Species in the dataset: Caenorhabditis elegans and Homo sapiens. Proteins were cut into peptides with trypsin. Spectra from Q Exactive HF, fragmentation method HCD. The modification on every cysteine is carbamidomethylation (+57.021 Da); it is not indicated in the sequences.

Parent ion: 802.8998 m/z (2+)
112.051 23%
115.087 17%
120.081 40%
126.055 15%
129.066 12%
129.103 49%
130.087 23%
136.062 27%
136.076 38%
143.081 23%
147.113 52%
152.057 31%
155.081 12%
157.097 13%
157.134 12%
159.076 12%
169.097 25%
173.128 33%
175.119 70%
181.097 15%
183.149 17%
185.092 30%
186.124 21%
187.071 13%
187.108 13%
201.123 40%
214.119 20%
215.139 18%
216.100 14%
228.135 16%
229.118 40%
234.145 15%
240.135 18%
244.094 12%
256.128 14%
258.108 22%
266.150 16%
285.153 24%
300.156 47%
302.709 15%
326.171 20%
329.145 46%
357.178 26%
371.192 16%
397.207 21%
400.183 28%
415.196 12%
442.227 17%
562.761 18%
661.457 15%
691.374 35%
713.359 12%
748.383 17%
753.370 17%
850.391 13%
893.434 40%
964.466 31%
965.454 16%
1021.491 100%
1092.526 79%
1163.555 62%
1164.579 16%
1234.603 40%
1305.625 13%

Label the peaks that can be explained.
175.119 is y1 | 691.374 is y7 | 893.434 is y9 | 964.466 is y10 | 1021.491 is y11 | 1092.526 is y12 | 1163.555 is y13 | 1234.603 is y14 | 229.118 is b2 | 300.156 is b3 | 371.192 is b4 | 442.227 is b5 | 201.123 is a2 | 214.119 is internal AAA | 216.100 is internal GAS | 258.108 is internal DAA | 285.153 is internal AAAA | 329.145 is internal DAAA

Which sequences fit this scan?
LDAAAAAGASDSATGLSR
Estimated confidence: confident, 99%

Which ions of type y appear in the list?
y1, y7, y9, y10, y11, y12, y13 and y14.